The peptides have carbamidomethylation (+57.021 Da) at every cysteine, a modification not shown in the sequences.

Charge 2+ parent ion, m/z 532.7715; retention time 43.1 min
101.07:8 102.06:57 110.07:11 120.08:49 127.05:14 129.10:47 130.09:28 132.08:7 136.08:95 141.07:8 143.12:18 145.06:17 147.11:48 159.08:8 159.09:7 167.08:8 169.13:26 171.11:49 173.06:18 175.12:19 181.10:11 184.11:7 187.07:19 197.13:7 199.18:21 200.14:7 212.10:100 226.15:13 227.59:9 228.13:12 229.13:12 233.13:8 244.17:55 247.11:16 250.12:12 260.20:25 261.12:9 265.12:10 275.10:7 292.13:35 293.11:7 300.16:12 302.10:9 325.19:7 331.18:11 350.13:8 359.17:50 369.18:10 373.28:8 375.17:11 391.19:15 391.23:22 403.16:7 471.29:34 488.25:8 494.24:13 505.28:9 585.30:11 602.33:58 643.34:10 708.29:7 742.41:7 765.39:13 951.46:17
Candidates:
- IGEYPNFPK (secure)
Theoretical neutral mass: 1063.5338 Da
Backbone bonds with an ion: 8 of 8
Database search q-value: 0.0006
Order taken from the database: none
Fragment ions: immonium E = 102.06, immonium F = 120.08, y(1)-H2O = 129.10, y(1)-NH3 = 130.09, immonium Y = 136.08, a(2) = 143.12, y(1) = 147.11, b(2) = 171.11, y(2)-H2O = 226.15, y(2) = 244.17, b(3) = 300.16, int. GEY = 350.13, int. PNF = 359.17, int. YPN = 375.17, y(3) = 391.23, y(4)-NH3 = 488.25, y(4) = 505.28, y(5)-NH3 = 585.30, y(5) = 602.33, y(6) = 765.39, y(8) = 951.46

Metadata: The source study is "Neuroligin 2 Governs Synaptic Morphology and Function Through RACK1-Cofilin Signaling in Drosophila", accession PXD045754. The sample was prepared from Drosophila melanogaster. Experimental condition: extract: affinity pull-down. The digestion used trypsin. Recorded with HCD fragmentation (instrument: Q Exactive).